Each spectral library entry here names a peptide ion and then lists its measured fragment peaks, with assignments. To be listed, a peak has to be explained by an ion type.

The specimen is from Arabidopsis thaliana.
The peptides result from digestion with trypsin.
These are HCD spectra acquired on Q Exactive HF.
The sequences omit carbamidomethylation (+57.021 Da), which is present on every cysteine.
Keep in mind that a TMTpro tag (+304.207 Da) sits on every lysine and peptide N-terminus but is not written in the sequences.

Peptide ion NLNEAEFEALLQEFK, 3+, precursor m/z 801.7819
m/z 101.072 intensité 6 "imm Q"
m/z 102.055 intensité 17 "imm E"
m/z 120.081 intensité 88 "imm F"
m/z 201.087 intensité 16 "int EA"
m/z 242.150 intensité 7 "int LQ"
m/z 249.124 intensité 9 "int EF-CO"
m/z 258.109 intensité 6 "int QE"
m/z 277.118 intensité 32 "int EF"
m/z 305.214 intensité 17 "tag ion"
m/z 348.156 intensité 9 "int AEF"
m/z 419.255 intensité 9 "b1"
m/z 451.320 intensité 100 "y1"
m/z 532.343 intensité 14 "b2"
m/z 598.389 intensité 42 "y2"
m/z 646.385 intensité 18 "b3"
m/z 709.418 intensité 5 "y3-H2O"
m/z 727.431 intensité 25 "y3"
m/z 775.429 intensité 38 "b4"
m/z 838.464 intensité 11 "y4-NH3"
m/z 846.464 intensité 30 "b5"
m/z 855.489 intensité 17 "y4"
m/z 968.573 intensité 10 "y5"
m/z 975.506 intensité 91 "b6"
m/z 1251.617 intensité 11 "b8"
m/z 1322.654 intensité 10 "b9"
Confidence: 0.90

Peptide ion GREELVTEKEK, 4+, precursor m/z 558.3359
m/z 102.056 intensité 19 "imm E"
m/z 305.214 intensité 41 "tag ion"
m/z 362.237 intensité 6 "b1"
m/z 388.714 intensité 8 "b4²⁺"
m/z 451.320 intensité 100 "y1"
m/z 562.354 intensité 5 "y2-H2O"
m/z 580.361 intensité 10 "y2"
m/z 621.881 intensité 9 "y5²⁺"
m/z 630.354 intensité 7 "b3-NH3"
m/z 759.392 intensité 12 "b4-NH3"
m/z 872.482 intensité 6 "b5-NH3"
m/z 988.572 intensité 5 "b6"
Confidence: 0.99

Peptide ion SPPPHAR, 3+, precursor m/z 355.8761
m/z 110.072 intensité 60 "imm H"
m/z 112.087 intensité 10 "imm R-NH3"
m/z 158.093 intensité 10 "y1-NH3"
m/z 175.119 intensité 37 "y1"
m/z 207.124 intensité 2 "int PH-CO"
m/z 209.103 intensité 5 "int HA"
m/z 229.130 intensité 2 "y2-NH3"
m/z 235.119 intensité 16 "int PH"
m/z 246.157 intensité 12 "y2"
m/z 289.163 intensité 4 "y5²⁺"
m/z 305.214 intensité 25 "tag ion"
m/z 364.252 intensité 10 "a1"
m/z 366.189 intensité 5 "y3-NH3"
m/z 383.215 intensité 11 "y3"
m/z 392.246 intensité 100 "b1"
m/z 463.240 intensité 6 "y4-NH3"
m/z 480.268 intensité 45 "y4"
m/z 577.321 intensité 11 "y5"
m/z 674.376 intensité 3 "y6"
Confidence: 0.99

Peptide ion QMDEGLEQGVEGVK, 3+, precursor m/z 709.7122
m/z 101.071 intensité 12 "imm Q"
m/z 102.055 intensité 23 "imm E"
m/z 157.097 intensité 4 "int GV"
m/z 158.093 intensité 6 "int QG-CO"
m/z 171.113 intensité 5 "int GL"
m/z 186.087 intensité 6 "int QG"
m/z 187.072 intensité 4 "int EG"
m/z 240.098 intensité 9 "int EQ-H2O"
m/z 243.135 intensité 5 "int LE"
m/z 245.077 intensité 5 "int DE"
m/z 258.108 intensité 5 "int EQ"
m/z 305.215 intensité 16 "tag ion"
m/z 433.272 intensité 12 "b1"
m/z 451.320 intensité 100 "y1"
m/z 550.388 intensité 8 "y2"
m/z 564.316 intensité 9 "b2"
m/z 607.410 intensité 37 "y3"
m/z 679.338 intensité 16 "b3"
m/z 718.444 intensité 8 "y4-H2O"
m/z 736.452 intensité 25 "y4"
m/z 808.383 intensité 13 "b4"
m/z 865.403 intensité 50 "b5"
m/z 978.487 intensité 28 "b6"
m/z 1107.529 intensité 15 "b7"
Confidence: 0.99